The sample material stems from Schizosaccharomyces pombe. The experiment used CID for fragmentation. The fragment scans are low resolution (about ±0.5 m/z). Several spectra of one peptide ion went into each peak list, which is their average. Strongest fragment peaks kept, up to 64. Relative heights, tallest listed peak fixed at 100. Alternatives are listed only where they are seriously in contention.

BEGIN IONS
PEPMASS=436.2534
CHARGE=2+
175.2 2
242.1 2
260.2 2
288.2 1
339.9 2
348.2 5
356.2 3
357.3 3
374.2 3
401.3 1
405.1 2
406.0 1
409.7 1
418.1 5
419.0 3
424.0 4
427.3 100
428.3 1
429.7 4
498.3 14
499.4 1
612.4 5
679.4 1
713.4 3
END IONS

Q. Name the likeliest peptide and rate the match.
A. TGTNPILR
Confidence: 99%

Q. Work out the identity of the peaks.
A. b3-18 = 242.1, y2 = 288.2, y6-18^2 = 348.2, b4-18 = 356.2, b4 = 374.2, y3 = 401.3, precursor-18^2 = 427.3, y4 = 498.3, y4 iso1 = 499.4, y5 = 612.4, b7-18 = 679.4, y6 = 713.4

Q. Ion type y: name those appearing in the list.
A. y2, y3, y4, y5 and y6.

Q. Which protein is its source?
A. 1,3-beta-glucan synthase component bgs4 (bgs4, O74475), residues 1669 to 1676.

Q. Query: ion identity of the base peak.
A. The signal at m/z 427.3 corresponds to precursor-18^2, namely the whole peptide after loss of water.